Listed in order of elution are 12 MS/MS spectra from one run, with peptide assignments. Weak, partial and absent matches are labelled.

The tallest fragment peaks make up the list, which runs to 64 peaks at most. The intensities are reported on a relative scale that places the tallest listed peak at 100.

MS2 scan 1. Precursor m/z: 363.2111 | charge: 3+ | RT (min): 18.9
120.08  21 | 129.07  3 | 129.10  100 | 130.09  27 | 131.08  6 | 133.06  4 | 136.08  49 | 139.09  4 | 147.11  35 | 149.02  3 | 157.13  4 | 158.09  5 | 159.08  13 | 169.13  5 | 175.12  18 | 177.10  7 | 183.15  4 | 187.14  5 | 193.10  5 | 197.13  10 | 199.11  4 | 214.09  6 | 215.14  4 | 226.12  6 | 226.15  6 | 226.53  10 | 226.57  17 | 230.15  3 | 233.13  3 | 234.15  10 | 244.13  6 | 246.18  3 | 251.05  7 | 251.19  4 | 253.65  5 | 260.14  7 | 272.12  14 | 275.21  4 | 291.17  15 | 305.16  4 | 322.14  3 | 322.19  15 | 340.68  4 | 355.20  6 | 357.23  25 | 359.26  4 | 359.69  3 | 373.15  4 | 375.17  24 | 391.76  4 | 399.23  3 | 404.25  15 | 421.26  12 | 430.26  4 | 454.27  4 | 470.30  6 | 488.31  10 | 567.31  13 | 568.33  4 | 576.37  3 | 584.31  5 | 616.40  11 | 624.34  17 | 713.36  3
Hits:
- MKDPKELVK | almost certain, 99%
Chemical formula: C48H86N12O14S | Precursor mass error: +0.7 ppm
Peak identities:
mz,ion
129.10,y1-H2O
130.09,y1-NH3
147.11,y1
246.18,y2
260.14,b2
357.23,y6++
359.26,y3
375.17,b3
470.30,y4-H2O
488.31,y4
616.40,y5

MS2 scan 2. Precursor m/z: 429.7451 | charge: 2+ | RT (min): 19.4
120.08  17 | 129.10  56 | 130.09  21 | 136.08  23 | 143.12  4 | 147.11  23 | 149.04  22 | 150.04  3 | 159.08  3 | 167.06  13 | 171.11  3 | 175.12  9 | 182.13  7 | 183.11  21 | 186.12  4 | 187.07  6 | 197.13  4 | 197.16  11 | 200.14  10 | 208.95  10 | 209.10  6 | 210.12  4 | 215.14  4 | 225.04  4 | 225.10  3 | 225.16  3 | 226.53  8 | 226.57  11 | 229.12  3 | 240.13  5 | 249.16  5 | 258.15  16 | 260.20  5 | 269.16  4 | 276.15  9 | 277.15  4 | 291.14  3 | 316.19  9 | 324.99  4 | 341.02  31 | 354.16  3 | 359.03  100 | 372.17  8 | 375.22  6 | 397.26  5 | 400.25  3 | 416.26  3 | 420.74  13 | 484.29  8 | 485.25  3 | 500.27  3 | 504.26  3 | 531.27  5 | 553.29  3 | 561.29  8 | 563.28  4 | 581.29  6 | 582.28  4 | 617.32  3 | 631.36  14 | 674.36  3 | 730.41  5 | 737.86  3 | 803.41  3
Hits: no confident match

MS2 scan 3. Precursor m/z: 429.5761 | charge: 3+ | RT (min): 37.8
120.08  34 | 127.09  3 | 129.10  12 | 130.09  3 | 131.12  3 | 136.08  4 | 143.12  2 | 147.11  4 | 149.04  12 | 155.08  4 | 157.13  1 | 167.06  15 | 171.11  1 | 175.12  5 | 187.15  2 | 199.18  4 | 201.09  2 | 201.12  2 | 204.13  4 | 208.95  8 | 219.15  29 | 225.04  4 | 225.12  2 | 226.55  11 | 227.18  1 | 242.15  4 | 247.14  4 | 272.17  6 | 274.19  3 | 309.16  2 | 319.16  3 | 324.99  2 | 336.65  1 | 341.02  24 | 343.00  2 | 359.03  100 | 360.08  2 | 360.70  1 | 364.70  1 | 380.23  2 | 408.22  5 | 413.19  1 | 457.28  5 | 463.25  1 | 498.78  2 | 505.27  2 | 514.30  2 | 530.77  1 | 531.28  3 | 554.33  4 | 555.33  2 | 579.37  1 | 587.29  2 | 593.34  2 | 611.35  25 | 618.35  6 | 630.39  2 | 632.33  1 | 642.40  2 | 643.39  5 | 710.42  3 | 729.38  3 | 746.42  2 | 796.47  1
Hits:
- ILAEAM(ox)KLEPR | about even, 45%
Peak identities:
mz,ion
175.12,y1
199.18,a2
227.18,b2
272.17,y2
498.78,y9-CH4SO++
514.30,y4
530.77,y9++
642.40,y5
796.47,y7-CH4SO

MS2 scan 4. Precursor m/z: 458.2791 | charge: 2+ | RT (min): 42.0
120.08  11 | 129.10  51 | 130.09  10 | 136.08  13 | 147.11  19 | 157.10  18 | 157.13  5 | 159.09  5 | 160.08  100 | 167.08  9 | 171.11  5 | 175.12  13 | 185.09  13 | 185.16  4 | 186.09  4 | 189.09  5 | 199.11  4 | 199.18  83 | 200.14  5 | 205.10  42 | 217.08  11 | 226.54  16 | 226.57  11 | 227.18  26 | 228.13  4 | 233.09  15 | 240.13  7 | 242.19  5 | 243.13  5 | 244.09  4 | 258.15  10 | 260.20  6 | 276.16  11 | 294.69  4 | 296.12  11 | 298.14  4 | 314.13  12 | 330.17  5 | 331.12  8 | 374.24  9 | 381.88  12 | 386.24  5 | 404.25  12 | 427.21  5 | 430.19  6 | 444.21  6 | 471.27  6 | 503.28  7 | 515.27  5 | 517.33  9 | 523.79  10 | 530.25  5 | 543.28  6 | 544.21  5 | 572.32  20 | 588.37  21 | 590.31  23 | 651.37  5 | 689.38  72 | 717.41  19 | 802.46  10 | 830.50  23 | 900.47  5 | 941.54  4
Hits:
- LIVSENLK | almost certain, 99%
Chemical formula: C41H74N10O13 | Precursor mass error: -0.0 ppm
Peak identities:
mz,ion
129.10,y1-H2O
130.09,y1-NH3
147.11,y1
199.18,a2
227.18,b2
242.19,y2-H2O
260.20,y2
331.12,int SEN
374.24,y3
430.19,int VSEN
444.21,int SENL
503.28,y4
590.31,y5
689.38,y6
802.46,y7
Apparently also in the isolation window: MTPSELEALKEK/3 at m/z 459.24, with b2 233.09, y2 276.16, y3 404.25, y4 517.33, y5 588.37, y6 717.41, y7 830.50

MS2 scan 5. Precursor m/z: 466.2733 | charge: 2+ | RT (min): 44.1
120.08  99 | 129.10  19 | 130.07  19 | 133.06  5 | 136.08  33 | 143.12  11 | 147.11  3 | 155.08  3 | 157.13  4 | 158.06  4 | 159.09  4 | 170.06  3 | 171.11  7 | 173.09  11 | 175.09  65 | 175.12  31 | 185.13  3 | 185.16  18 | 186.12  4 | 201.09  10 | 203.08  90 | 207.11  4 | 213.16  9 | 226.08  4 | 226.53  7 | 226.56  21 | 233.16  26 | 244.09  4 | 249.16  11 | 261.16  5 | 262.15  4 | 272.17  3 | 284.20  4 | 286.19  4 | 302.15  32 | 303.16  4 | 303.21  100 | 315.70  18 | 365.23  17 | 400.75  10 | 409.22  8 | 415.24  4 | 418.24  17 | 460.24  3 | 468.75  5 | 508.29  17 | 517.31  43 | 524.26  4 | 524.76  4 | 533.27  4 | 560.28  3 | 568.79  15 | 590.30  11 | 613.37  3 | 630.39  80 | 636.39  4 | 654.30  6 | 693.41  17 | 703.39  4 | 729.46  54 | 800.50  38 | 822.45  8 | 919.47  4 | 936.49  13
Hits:
- MK(ac)IVKDR | less likely, 25%
Peak identities:
mz,ion
143.12,imm K(ac)
175.12,y1
302.15,b2
315.70,y5++
400.75,y6++
415.24,b3
418.24,y3
517.31,y4
613.37,y5-NH3
630.39,y5
800.50,y6
Apparently also in the isolation window: FLAENEGKVFSR/3 at m/z 466.25, with b2 261.16, y2 262.15, y3 409.22, y4 508.29, y5 636.39, y6 693.41, y7 822.45, y8 936.49

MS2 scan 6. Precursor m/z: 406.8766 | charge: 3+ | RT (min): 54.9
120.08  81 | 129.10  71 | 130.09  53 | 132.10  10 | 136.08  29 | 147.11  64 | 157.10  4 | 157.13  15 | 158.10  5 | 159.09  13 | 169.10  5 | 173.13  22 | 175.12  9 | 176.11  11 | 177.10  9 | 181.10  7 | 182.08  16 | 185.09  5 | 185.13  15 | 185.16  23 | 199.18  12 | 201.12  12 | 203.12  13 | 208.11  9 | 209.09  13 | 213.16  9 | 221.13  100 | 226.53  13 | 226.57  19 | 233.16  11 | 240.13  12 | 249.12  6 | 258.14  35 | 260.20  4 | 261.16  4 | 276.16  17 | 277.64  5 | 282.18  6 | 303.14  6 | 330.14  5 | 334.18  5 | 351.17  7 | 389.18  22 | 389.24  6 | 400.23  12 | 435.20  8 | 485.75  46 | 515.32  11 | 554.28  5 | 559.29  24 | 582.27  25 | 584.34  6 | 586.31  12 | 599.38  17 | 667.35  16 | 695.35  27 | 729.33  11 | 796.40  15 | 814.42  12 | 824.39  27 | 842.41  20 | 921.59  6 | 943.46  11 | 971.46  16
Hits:
- TFYRDFLEK | highly likely, 85%
Chemical formula: C58H83N13O16 | Precursor mass error: -0.1 ppm
Peak identities:
mz,ion
120.08,imm F
129.10,y1-H2O
130.09,y1-NH3
136.08,imm Y
147.11,y1
221.13,a2
233.16,int FL-CO
249.12,b2
258.14,y2-H2O
261.16,int FL
276.16,y2
389.24,y3
435.20,int YRD
485.75,y7++
559.29,y8++
582.27,int FYRD
943.46,b7

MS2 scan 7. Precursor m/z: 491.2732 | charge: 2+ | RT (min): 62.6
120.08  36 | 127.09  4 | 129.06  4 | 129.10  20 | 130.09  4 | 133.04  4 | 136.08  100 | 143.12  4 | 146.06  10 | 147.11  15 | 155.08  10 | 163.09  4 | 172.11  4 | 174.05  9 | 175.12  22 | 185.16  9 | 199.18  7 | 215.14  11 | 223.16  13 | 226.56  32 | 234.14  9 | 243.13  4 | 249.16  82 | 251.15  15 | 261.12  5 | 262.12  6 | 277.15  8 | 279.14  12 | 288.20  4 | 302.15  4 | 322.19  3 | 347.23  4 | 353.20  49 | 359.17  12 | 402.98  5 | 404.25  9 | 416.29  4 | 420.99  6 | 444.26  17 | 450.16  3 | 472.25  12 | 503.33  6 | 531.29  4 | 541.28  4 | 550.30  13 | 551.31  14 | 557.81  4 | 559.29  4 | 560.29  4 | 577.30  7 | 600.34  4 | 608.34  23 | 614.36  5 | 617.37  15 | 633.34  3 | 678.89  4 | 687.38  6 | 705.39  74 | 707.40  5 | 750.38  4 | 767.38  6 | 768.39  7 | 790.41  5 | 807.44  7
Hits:
- YIPGFGLSK | almost certain, 99%
Chemical formula: C48H72N10O12 | Precursor mass error: -1.3 ppm
Peak identities:
mz,ion
120.08,imm F
127.09,int PG-CO
129.10,y1-H2O
130.09,y1-NH3
136.08,imm Y
147.11,y1
155.08,int PG
234.14,y2
249.16,a2
262.12,int GFG
277.15,b2
347.23,y3
353.20,y7++
359.17,int PGFG
404.25,y4
472.25,int PGFGL
551.31,y5
560.29,b5-H2O
608.34,y6
687.38,y7-H2O
705.39,y7

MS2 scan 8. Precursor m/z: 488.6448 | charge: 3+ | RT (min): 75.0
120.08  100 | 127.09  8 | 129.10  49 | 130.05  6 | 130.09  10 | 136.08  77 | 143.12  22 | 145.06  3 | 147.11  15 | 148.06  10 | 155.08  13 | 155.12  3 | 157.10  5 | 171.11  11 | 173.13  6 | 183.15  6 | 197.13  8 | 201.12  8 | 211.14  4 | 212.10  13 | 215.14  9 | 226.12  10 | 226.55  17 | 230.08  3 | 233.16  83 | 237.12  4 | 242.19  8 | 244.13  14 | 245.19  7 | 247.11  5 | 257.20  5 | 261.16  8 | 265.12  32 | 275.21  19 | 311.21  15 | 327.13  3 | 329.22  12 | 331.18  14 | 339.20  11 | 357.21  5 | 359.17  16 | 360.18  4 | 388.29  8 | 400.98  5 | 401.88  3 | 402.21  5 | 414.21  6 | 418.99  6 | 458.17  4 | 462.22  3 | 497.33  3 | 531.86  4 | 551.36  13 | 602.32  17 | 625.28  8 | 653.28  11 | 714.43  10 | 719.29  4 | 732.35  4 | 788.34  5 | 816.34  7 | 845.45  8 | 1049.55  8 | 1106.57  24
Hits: no reliable match

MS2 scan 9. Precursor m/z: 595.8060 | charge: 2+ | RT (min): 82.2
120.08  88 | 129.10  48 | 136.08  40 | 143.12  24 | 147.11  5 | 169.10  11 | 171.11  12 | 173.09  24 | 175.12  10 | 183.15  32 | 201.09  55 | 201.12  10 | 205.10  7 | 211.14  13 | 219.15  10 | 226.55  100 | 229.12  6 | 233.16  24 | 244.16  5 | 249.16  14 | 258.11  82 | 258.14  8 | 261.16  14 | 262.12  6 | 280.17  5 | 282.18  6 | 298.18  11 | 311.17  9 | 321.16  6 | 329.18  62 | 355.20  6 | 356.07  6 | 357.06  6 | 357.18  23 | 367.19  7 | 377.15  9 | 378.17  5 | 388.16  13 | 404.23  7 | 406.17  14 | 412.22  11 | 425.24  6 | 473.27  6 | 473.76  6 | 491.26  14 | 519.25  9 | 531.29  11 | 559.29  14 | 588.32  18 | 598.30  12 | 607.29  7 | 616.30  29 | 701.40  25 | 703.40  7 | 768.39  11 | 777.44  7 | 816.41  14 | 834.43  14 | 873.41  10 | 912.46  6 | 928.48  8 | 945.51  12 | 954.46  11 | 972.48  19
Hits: unidentified

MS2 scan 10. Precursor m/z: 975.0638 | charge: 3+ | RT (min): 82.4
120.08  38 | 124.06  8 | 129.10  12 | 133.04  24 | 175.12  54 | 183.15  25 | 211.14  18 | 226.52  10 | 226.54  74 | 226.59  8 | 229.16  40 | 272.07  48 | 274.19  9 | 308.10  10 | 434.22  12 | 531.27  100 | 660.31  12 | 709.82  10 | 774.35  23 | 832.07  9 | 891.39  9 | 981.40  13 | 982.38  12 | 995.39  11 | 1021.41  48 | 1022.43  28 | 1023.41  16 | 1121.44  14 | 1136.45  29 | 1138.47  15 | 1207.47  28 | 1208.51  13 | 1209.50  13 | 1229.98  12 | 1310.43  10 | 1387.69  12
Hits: unknown

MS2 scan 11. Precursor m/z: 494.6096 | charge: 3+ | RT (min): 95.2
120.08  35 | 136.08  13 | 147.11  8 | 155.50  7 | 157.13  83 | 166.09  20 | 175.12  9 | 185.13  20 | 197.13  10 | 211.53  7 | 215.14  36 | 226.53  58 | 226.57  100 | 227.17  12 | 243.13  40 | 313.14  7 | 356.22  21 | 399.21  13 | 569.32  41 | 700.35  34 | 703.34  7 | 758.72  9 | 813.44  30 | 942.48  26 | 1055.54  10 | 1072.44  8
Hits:
- ALELLELMGISHR | almost certain, 99%
Chemical formula: C65H112N18O19S | Precursor mass error: -0.1 ppm
Peak identities:
mz,ion
157.13,a2
175.12,y1
185.13,b2
356.22,int LEL
399.21,y3
569.32,y5
700.35,y6
813.44,y7
942.48,y8

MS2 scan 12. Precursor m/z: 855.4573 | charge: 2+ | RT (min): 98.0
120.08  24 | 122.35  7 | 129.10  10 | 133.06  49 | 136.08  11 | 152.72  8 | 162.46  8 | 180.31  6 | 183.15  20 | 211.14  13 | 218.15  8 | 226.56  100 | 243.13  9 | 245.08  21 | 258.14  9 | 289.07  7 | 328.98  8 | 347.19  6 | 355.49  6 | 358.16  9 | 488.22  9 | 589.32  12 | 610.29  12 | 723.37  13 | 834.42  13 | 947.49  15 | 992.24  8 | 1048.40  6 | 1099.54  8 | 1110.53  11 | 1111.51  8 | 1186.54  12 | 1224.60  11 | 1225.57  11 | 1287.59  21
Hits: no confident match
Some peaks fit a peptide that may have been co-isolated: EDLENYLNMLEEAK/2 at m/z 855.90, with y2 218.15, b2 245.08, y3 347.19, b3 358.16, y5 589.32, y8 947.49, y10 1224.60

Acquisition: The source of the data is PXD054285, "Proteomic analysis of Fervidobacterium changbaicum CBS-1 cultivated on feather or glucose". Origin (species): Fervidobacterium changbaicum. Experimental condition: strain: CBS-1; genome: CP026721. Cleavage enzyme: trypsin. Spectra from Orbitrap Exploris 480.